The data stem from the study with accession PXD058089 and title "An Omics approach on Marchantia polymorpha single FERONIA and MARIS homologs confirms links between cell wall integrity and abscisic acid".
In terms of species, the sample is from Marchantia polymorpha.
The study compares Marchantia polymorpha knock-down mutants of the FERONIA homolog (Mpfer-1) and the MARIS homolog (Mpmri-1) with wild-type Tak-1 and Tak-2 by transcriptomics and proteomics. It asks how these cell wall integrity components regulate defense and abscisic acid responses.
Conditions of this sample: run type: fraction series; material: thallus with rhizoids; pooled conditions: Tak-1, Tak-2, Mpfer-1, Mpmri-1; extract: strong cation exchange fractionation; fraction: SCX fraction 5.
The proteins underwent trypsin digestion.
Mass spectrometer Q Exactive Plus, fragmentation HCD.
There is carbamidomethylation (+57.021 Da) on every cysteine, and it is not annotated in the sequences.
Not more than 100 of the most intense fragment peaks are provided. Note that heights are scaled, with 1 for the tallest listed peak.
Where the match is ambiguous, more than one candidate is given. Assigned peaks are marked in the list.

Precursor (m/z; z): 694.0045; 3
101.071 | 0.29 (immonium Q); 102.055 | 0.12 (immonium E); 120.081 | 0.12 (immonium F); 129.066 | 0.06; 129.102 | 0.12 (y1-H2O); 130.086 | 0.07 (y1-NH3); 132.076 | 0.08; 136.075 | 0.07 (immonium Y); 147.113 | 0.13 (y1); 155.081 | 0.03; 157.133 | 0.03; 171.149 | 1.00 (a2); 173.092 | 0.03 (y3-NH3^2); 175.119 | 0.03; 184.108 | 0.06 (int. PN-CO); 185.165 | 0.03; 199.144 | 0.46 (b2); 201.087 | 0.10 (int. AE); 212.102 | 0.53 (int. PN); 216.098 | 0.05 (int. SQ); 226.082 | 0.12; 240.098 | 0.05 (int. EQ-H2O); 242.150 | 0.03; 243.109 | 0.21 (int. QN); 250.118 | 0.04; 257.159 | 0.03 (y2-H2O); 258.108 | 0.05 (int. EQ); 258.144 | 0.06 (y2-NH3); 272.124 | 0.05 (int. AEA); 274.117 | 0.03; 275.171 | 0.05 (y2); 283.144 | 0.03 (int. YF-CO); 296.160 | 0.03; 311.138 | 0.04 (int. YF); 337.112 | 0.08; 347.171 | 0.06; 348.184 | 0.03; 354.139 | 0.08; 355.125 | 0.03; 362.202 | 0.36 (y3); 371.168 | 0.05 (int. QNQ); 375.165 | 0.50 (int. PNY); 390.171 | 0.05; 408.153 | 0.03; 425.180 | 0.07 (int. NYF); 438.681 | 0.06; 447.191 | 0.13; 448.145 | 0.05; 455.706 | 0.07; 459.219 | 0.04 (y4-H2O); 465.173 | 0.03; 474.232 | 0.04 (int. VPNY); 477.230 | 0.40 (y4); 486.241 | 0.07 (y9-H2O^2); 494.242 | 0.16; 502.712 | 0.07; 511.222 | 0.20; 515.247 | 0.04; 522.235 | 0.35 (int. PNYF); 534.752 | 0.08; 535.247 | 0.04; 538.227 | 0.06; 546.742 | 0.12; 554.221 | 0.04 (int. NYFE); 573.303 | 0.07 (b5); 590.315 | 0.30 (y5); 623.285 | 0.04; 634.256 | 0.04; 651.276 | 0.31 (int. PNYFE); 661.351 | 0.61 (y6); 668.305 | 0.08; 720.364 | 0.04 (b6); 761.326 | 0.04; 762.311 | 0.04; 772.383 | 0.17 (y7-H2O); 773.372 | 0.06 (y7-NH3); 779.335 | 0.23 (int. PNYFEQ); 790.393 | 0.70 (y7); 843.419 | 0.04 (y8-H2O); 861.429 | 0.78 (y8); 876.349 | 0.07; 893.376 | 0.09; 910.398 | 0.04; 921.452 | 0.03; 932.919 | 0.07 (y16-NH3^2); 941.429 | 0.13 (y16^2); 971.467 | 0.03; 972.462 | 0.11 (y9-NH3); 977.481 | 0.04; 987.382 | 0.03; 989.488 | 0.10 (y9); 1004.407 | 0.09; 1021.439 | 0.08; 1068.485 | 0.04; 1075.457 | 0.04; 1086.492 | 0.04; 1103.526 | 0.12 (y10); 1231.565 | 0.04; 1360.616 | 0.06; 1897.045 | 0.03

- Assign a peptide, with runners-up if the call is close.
  VVPNYFEQNQAEALDSQK [very high, 99%]

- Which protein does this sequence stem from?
  ABC transporter domain-containing protein (AXG93_531s1050, A0A176VQF0), residues 662 to 679 (not unique: other genes encoding it, 1).

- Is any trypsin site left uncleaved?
  Zero.

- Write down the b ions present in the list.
  b2, b5 and b6.